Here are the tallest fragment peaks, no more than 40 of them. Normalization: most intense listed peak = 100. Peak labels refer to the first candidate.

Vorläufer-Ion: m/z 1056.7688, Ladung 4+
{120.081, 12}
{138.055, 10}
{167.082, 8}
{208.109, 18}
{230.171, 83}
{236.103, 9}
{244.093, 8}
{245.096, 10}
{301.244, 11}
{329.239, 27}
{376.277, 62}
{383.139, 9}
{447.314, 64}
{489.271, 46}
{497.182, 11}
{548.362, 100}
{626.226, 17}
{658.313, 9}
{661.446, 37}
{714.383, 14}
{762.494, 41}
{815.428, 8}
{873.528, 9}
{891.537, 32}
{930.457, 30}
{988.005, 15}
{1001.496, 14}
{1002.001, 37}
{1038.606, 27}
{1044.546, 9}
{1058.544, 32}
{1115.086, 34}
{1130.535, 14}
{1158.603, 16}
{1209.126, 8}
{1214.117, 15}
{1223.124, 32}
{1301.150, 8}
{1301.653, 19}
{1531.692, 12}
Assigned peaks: 376.277 [y1 +K(+229.16)] | 447.314 [y2 +A] | 548.362 [y3 +T] | 661.446 [y4 +L] | 762.494 [y5 +T] | 891.537 [y6 +E] | 1038.606 [y7 +F] | 329.239 [b1 +(+229.16)-V] | 489.271 [b2 +C(+57.02)] | 714.383 [b4 +PQ] | 815.428 [b5 +T] | 930.457 [b6 +D] | 1001.496 [b7 +A] | 1130.535 [b8 +E] | 1531.692 [b12] | 1002.001 [b14 2+ +NK(+229.16)] | 1058.544 [b15 2+ +L] | 1115.086 [b16 2+ +I] | 1158.603 [b17 2+ +S] | 1223.124 [b18 2+ +E] | 873.528 [y6-H2O] | 1214.117 [b18-H2O 2+] | 1301.150 [b20-H3PO4 2+] | 301.244 [a1] | 244.093 [internal EN] | 245.096 [internal PM(+15.99)] | 120.081 [F immonium] | 230.171 [tag ion] | 1301.653 [b20-H3PO4 2+ iso1]
Sequence: (+229.16)-VC(+57.02)PQTDAENATDNK(+229.16)LISESS(+79.97)PM(+15.99)NEFETLTAK(+229.16), 0.75 or (+229.16)-VC(+57.02)PQTDAENATDNK(+229.16)LISES(+79.97)SPM(+15.99)NEFETLTAK(+229.16), 0.20
Source protein: Kinesin-like protein KIF21A (Kif21a, Q9QXL2)
Organism: Mus musculus
Measured neutral mass: 4223.046 Da

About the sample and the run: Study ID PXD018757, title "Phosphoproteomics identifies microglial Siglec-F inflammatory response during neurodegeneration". Origin (species): Mus musculus. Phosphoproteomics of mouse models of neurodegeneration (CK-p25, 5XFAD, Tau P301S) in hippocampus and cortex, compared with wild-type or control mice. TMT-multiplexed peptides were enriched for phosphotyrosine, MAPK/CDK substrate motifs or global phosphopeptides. The sample: method: TMT labelled, phosphopeptide enrichment, LC-MS/MS. The protease used was trypsin. Which fragmentation method? HCD.